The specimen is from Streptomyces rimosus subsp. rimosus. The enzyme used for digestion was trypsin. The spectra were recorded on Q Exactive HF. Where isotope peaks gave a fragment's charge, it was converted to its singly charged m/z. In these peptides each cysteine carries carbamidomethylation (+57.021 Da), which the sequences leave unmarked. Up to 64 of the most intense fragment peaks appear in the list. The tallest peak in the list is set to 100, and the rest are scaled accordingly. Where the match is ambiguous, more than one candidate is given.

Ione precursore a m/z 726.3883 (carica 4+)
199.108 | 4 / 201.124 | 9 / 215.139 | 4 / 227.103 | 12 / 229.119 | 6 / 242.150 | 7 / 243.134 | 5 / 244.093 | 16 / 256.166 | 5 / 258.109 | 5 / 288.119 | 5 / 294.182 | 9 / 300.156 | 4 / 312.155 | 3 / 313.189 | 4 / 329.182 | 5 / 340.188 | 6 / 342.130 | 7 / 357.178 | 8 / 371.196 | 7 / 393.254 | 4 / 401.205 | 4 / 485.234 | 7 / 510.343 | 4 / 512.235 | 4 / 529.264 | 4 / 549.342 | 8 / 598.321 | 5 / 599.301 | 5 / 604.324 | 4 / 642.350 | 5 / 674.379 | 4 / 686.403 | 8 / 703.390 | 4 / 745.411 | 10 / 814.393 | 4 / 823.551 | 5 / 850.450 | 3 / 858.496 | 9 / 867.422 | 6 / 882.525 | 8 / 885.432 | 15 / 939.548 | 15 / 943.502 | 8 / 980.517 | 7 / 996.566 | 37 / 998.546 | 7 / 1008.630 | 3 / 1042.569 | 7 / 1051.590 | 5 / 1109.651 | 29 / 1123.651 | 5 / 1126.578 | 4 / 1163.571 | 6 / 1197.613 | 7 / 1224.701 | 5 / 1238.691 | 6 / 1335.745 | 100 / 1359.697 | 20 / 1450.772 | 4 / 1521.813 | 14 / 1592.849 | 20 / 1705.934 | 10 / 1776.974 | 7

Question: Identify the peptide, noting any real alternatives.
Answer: GGEIQLTDALQALAADPELGGPVHGVVFK 99%

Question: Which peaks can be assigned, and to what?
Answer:
| m/z | ion |
|---|---|
| 294.182 | y2 |
| 393.254 | y3 |
| 549.342 | y5 |
| 686.403 | y6 |
| 882.525 | y8 |
| 939.548 | y9 |
| 996.566 | y10 |
| 1109.651 | y11 |
| 1238.691 | y12 |
| 1335.745 | y13 |
| 1450.772 | y14 |
| 1521.813 | y15 |
| 1592.849 | y16 |
| 1705.934 | y17 |
| 1776.974 | y18 |
| 244.093 | b3 |
| 357.178 | b4 |
| 485.234 | b5 |
| 598.321 | b6 |
| 814.393 | b8 |
| 885.432 | b9 |
| 1126.578 | b11 |
| 1197.613 | b12 |
| 867.422 | b9-H2O |
| 329.182 | a4 |
| 199.108 | internal PE-CO |
| 215.139 | internal LT |
| 227.103 | internal PE |
| 242.150 | internal IQ |
| 243.134 | internal EI |
| 256.166 | internal ALA |
| 258.109 | internal AAD |
| 288.119 | internal TDA |
| 300.156 | internal GEI |
| 313.189 | internal ALQ |
| 340.188 | internal PEL |
| 342.130 | internal DPE |
| 371.196 | internal EIQ |
| 401.205 | internal LTDA |

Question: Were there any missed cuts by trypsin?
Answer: Missed cleavages: none.

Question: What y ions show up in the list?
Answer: y2, y3, y5, y6, y8, y9, y10, y11, y12, y13, y14, y15, y16, y17 and y18.